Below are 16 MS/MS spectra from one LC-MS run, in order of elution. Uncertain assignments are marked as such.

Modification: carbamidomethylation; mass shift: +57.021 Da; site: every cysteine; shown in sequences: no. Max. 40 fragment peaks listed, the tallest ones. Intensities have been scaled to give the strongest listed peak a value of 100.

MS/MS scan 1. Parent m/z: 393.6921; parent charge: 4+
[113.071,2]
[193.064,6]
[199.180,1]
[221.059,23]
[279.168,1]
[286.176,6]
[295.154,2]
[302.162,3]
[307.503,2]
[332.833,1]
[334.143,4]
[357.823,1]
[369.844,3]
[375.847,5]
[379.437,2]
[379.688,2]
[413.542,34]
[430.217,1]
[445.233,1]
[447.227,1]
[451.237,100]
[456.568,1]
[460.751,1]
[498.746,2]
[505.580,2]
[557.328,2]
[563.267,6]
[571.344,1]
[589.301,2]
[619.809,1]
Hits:
- GM[Dioxidation]IIEHEGDRPASK | low
Measured neutral mass: 1570.739 Da
Interpreted peaks: a(2) 193.064, b(2) 221.059, y(9)+++ 332.833, b(3) 334.143, y(10)+++ 375.847, y(13)++++ 379.437, y(13)++++ 13C 379.688, y(11)+++ 413.542, y(8)++ 430.217, b(4) 447.227, y(12)+++ 451.237, y(9)++ 498.746, y(13)+++ 505.580, y(10)++ 563.267, y(11)++ 619.809

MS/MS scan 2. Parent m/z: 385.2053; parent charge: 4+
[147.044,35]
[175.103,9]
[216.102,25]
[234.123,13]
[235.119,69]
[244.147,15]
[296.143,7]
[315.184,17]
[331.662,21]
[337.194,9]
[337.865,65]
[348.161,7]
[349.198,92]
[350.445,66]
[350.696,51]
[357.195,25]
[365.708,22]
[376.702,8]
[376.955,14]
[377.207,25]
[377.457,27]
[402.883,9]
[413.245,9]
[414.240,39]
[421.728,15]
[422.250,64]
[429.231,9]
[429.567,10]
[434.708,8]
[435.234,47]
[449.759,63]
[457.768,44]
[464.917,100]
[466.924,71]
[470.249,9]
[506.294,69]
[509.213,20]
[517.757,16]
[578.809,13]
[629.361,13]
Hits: no reliable match
Measured neutral mass: 1536.792 Da

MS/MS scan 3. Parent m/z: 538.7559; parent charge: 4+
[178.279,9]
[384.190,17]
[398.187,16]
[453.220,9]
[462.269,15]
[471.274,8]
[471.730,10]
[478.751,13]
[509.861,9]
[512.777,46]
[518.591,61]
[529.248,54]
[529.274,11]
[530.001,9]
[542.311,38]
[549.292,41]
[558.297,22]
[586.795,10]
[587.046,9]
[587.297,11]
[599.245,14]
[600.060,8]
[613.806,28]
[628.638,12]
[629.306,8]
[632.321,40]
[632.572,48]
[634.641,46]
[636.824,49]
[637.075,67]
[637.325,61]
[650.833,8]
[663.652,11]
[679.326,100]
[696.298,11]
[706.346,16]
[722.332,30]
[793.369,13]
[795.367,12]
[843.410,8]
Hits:
- YSSFNPVMSDPNRPPCRK | fairly high
Modifications: only the fixed ones | Monoisotopic mass: 2150.9990 Da | Error: -2.1 ppm | Share of listed intensity explained: 33% | Bonds covered: 7 of 17 | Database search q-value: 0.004 | Measured neutral mass: 2150.994 Da
Interpreted peaks: y(11)+++ 453.220, y(8)++ 512.777, y(13)+++ 518.591, b(5) 599.245, y(10)++ 613.806, y(16)+++ 634.641, y(17)+++ 663.652, y(11)++ 679.326, b(6) 696.298, b(7) 795.367

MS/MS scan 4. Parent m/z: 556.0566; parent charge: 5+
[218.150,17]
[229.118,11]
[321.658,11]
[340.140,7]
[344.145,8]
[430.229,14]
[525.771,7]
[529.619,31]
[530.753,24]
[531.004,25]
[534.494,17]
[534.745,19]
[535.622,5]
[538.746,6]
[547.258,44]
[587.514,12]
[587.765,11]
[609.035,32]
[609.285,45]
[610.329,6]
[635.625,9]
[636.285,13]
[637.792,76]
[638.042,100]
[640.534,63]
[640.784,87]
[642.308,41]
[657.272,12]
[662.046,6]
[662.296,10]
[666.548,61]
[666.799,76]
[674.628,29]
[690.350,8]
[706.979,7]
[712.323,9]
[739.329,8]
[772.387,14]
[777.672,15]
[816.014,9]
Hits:
- IDDPTDSKPEDW[Oxidation]DKPEHIPDPDAK | very low
- IDDPTDSKPEDWDKPEH[Oxidation]IPDPDAK | very low
- IDDPTDSKPEDWDKP[Oxidation]EHIPDPDAK | very low
- IDDPTDSKP[Oxidation]EDWDKPEHIPDPDAK | very low
Same sequence; the site is what is uncertain.
Measured neutral mass: 2775.247 Da
Interpreted peaks (best match): y(2) 218.150, b(2) 229.118, y(6)++ 321.658, b(3) 344.145, y(4) 430.229, y(16)+++ 635.625, y(6) 642.308, b(6) 657.272, b(17)+++ 674.628, b(18)+++ 712.323

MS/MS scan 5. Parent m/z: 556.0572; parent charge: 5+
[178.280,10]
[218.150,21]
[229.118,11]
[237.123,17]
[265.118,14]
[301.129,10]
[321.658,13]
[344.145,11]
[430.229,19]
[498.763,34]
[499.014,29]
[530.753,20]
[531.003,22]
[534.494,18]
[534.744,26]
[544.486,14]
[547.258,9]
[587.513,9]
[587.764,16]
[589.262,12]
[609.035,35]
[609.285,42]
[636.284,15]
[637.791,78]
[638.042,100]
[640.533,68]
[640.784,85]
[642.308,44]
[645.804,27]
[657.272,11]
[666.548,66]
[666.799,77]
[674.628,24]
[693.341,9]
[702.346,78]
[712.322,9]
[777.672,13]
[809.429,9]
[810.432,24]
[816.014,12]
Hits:
- IDDPTDSKPEDW[Oxidation]DKPEHIPDPDAK | very low
- IDDPTDSKPEDWDKPEH[Oxidation]IPDPDAK | very low
- IDDPTDSKPEDWDKP[Oxidation]EHIPDPDAK | very low
- IDDPTDSKP[Oxidation]EDWDKPEHIPDPDAK | very low
Same sequence; the site is what is uncertain.
Measured neutral mass: 2775.250 Da
Interpreted peaks (best match): y(2) 218.150, b(2) 229.118, y(6)++ 321.658, b(3) 344.145, y(4) 430.229, y(6) 642.308, b(6) 657.272, b(17)+++ 674.628, b(18)+++ 712.322

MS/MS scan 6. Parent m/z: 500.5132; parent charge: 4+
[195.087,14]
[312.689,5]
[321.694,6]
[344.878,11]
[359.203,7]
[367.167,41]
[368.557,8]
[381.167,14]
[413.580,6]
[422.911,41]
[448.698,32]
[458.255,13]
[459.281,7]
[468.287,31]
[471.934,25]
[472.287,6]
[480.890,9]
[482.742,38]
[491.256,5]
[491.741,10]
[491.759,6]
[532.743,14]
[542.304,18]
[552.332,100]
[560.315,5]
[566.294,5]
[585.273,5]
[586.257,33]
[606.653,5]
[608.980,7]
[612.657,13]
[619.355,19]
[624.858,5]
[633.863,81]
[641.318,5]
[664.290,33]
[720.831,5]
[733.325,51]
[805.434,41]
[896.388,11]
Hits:
- KVTHAVVTVPAYFN[Ammonia-loss]DAQR | very low
- KVTHAVVTVPAYFNDAQ[Ammonia-loss]R | very low
Same sequence; the site is what is uncertain.
Measured neutral mass: 1998.024 Da
Interpreted peaks (best match): b(10)+++ 344.878, y(6)++ 367.167, b(11)+++ 368.557, b(12)+++ 422.911, y(7)++ 448.698, b(9)-H2O++ 459.281, b(9)++ 468.287, b(13)+++ 471.934, y(9)++ 532.743, b(11)++ 552.332, b(16)+++ 566.294, y(5) 586.257, b(17)+++ 608.980, b(6)-NH3 619.355, b(12)-H2O++ 624.858, b(12)++ 633.863, y(6) 733.325, y(7) 896.388

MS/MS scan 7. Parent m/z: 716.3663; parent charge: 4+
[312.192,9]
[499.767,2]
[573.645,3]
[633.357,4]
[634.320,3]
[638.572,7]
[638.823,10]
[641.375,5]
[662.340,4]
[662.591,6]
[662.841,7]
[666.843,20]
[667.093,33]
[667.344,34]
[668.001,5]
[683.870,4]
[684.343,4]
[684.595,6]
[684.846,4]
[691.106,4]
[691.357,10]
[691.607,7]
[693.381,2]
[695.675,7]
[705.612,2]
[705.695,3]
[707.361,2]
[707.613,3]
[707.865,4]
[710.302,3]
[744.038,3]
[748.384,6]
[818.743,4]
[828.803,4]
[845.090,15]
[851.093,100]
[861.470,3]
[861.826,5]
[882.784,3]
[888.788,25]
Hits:
- TPLPTLNERDTEQ[Deamidated]PTLGHLDSKPSSK | low
- TPLPTLN[Deamidated]ERDTEQPTLGHLDSKPSSK | very low
Same sequence; the site is what is uncertain.
Measured neutral mass: 2861.436 Da
Interpreted peaks (best match): b(3) 312.192, y(9)++ 499.767, y(6) 633.357, y(23)++++ 638.572, y(23)++++ 13C 638.823, y(24)++++ 666.843, y(24)++++ 13C 667.093, y(24)++++ 13C2 667.344, b(18)+++ 668.001, y(13)++ 683.870, b(12)++ 684.343, b(12)++ 13C 684.846, y(25)++++ 691.106, y(25)++++ 13C 691.357, y(25)++++ 13C2 691.607, b(19)+++ 705.695, b(20)+++ 744.038, y(7) 748.384, y(22)+++ 818.743, y(23)+++ 851.093, y(8) 861.470, y(24)+++ 888.788

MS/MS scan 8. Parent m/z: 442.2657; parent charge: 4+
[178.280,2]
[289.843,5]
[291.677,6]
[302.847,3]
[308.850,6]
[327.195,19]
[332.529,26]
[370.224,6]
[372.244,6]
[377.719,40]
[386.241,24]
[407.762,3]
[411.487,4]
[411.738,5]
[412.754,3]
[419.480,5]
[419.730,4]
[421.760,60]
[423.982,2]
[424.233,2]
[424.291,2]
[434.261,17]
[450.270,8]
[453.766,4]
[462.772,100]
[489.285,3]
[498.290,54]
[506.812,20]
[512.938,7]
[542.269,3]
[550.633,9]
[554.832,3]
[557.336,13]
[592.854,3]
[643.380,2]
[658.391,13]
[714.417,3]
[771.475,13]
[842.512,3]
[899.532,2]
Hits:
- KPVVSFIAGITAPPGRR | high
Modifications: none | Monoisotopic mass: 1765.0363 Da | Error: -1.5 ppm | Share of listed intensity explained: 89% | Bonds covered: 8 of 16 | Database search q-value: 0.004 | Measured neutral mass: 1765.034 Da
Interpreted peaks: y(8)+++ 289.843, y(5)++ 291.677, y(9)+++ 308.850, y(6)++ 327.195, y(10)+++ 332.529, y(11)+++ 370.224, y(7)++ 377.719, b(7)++ 386.241, b(8)-H2O++ 412.754, b(8)++ 421.760, b(4) 424.291, y(8)++ 434.261, b(9)++ 450.270, y(9)-H2O++ 453.766, y(9)++ 462.772, y(10)-H2O++ 489.285, y(10)++ 498.290, b(10)++ 506.812, y(11)++ 554.832, b(11)++ 557.336, b(12)++ 592.854, PVVSFI internal 643.380, b(6) 658.391, b(7) 771.475, b(8) 842.512, b(9) 899.532

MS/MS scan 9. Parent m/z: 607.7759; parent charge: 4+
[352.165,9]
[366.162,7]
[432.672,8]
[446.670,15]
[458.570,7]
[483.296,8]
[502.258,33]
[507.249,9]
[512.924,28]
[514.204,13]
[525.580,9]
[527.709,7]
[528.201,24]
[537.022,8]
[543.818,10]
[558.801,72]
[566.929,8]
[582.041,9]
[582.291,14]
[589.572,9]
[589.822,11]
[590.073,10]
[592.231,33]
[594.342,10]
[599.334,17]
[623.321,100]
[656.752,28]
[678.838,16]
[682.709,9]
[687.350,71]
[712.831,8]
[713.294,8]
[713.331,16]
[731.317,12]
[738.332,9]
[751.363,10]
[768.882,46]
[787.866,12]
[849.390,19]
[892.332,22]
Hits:
- VAHM[Oxidation]EFCYQ[Deamidated]ELCQLAAERR | very low
Measured neutral mass: 2427.074 Da
Interpreted peaks: b(6)++ 366.162, y(8)++ 502.258, b(8)++ 527.709, y(9)++ 558.801, b(9)++ 592.231, y(10)++ 623.321, b(10)++ 656.752, y(11)-H2O++ 678.838, b(11)++ 713.294, b(6) 731.317, y(13)++ 849.390

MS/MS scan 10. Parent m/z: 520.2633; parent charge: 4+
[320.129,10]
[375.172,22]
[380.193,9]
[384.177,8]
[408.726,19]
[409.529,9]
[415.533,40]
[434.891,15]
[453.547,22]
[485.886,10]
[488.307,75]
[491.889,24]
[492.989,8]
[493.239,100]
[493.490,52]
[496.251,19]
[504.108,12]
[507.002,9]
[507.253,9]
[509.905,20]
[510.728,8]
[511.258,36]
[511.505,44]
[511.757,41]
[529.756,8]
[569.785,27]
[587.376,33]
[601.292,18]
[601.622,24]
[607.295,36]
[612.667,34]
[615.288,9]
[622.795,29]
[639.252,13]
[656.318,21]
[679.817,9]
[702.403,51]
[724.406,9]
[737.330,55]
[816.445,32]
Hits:
- ETAHW[Dioxidation]KPPPWNDVDILK | very low
- ETAHWKPPPW[Dioxidation]NDVDILK | very low
Same sequence; the site is what is uncertain.
Measured neutral mass: 2077.024 Da
Interpreted peaks (best match): b(5)-H2O++ 320.129, b(6)-H2O++ 384.177, y(7)++ 408.726, y(4) 488.307, b(9)-H2O++ 529.756, y(5) 587.376, b(10)-H2O++ 622.795, b(5)-H2O 639.252, b(11)-H2O++ 679.817, y(6) 702.403, b(12)-H2O++ 737.330, y(7) 816.445

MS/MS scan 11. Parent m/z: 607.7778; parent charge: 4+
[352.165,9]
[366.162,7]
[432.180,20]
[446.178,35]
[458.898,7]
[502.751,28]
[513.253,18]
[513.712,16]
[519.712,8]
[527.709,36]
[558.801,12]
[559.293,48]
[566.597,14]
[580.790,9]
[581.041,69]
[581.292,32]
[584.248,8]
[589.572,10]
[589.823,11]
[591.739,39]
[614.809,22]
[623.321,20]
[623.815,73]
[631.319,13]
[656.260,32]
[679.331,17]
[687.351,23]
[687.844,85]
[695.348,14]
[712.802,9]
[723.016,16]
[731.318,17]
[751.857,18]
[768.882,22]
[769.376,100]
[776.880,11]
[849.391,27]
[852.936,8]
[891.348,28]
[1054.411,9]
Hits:
- VAHM[Oxidation]EFCYQELCQ[Deamidated]LAAERR | medium
- VAH[Oxidation]MEFCYQELCQ[Deamidated]LAAERR | very low
Same sequence; the site is what is uncertain.
Measured neutral mass: 2427.082 Da
Interpreted peaks (best match): b(6)++ 366.162, b(7)++ 446.178, y(11)+++ 458.898, y(8)++ 502.751, y(12)+++ 513.253, b(8)++ 527.709, y(9)++ 559.293, y(13)+++ 566.597, b(5) 584.248, b(9)++ 591.739, y(10)-H2O++ 614.809, y(10)++ 623.815, b(10)++ 656.260, y(11)-NH3++ 679.331, y(11)++ 687.844, b(11)++ 712.802, b(6) 731.318, y(12)++ 769.376, y(13)++ 849.391, b(7) 891.348, b(8) 1054.411

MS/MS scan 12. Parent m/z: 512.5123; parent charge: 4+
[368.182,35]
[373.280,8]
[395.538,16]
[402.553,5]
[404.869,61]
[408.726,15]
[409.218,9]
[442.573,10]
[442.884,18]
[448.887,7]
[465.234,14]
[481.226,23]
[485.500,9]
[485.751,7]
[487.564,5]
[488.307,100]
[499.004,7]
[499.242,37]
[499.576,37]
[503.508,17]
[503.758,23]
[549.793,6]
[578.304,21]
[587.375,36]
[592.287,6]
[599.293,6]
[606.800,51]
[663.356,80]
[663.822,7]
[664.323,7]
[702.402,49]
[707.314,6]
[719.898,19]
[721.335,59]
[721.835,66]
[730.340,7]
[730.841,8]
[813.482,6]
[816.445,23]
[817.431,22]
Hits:
- ETAHWKPPPWN[Deamidated]DVDILK | low
Measured neutral mass: 2046.020 Da
Interpreted peaks: b(6)-H2O++ 368.182, y(3) 373.280, y(7)++ 409.218, b(8)-H2O++ 465.234, y(4) 488.307, y(5) 587.375, b(10)-H2O++ 606.800, y(6) 702.402, y(7) 817.431

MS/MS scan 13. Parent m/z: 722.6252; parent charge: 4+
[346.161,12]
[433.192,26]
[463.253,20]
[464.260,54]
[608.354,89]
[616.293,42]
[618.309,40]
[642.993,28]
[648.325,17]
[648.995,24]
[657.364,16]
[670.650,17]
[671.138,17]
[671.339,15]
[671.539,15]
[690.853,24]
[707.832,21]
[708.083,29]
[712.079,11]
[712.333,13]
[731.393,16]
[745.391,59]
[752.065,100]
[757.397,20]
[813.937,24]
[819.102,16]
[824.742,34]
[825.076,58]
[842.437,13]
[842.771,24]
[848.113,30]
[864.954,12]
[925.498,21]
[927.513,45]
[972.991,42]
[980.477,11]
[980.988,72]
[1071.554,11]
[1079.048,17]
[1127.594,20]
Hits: none found
Measured neutral mass: 2886.472 Da

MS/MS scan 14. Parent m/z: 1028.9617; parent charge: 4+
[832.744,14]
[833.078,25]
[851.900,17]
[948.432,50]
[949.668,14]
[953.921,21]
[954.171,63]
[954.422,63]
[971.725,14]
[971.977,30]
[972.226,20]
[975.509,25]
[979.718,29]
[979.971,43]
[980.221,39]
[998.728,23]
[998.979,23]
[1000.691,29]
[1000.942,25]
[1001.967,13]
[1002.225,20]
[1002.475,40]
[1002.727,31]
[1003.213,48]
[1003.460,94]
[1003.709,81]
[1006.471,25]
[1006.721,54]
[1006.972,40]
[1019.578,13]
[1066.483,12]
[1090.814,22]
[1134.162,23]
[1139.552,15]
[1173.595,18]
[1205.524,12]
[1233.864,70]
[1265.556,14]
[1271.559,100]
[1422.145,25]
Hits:
- LWLGDQEGSSTADRWYDEYHPEEDLQHTASDFVSK as its M+1 isotope | low
Measured neutral mass: 4111.818 Da (M+1 peak)
Interpreted peaks: b(15)++ 851.900, y(33)++++ 953.921, y(33)++++ 13C 954.171, y(33)++++ 13C2 954.422, y(17)++ 1001.967, y(17)++ 13C 1002.475, y(18)++ 1066.483, y(28)+++ 1090.814, b(20)++ 1205.524, y(32)+++ 1233.864, y(33)+++ 1271.559

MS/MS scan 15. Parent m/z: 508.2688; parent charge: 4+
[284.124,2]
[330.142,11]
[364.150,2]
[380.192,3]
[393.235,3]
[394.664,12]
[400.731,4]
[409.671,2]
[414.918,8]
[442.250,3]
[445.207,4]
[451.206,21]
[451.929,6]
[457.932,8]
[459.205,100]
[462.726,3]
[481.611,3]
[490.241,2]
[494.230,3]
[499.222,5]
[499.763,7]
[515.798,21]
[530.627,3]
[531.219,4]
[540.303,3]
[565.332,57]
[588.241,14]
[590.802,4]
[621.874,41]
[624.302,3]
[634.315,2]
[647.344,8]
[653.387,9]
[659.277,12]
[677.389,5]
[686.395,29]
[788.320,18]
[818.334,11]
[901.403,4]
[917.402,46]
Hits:
- HYTEGAELVDSVLDVVRK | fairly high
Modifications: none | Monoisotopic mass: 2029.0480 Da | Error: -0.9 ppm | Share of listed intensity explained: 53% | Bonds covered: 6 of 17 | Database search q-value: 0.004 | Measured neutral mass: 2029.046 Da
Interpreted peaks: b(6)++ 330.142, b(7)++ 394.664, y(11)+++ 414.918, b(8)++ 451.206, y(12)+++ 457.932, y(13)+++ 481.611, y(9)++ 515.798, b(4) 531.219, y(10)++ 565.332, b(5) 588.241, y(11)++ 621.874, b(6) 659.277, y(12)-H2O++ 677.389, y(12)++ 686.395, b(7) 788.320, b(8) 901.403

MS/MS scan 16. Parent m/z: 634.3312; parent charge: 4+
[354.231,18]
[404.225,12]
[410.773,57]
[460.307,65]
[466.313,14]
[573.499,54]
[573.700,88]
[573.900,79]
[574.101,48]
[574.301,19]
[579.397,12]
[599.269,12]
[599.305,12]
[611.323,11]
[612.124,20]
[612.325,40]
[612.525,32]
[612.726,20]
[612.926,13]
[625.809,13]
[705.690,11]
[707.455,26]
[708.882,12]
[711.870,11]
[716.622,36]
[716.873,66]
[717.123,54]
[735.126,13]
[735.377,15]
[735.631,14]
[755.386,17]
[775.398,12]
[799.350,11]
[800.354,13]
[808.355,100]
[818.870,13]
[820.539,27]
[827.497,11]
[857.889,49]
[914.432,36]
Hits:
- RPLVLQLVNSTTEYAEFLH[Oxidation]CK | very low
Measured neutral mass: 2533.296 Da
Interpreted peaks: b(6)++ 354.231, b(7)++ 410.773, b(8)++ 460.307, b(4) 466.313, b(5) 579.397, b(6) 707.455, y(13)-H2O++ 799.350, y(13)++ 808.355, b(7) 820.539, y(14)++ 857.889, y(15)++ 914.432

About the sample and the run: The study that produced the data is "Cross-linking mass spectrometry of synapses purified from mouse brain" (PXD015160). Species: Mus musculus. Experimental condition: material: hippocampal synaptosomes; treatment: DSSO cross-linking. Peptides were produced with trypsin as the protease. The spectra come from LTQ Orbitrap, and fragmentation was by CID.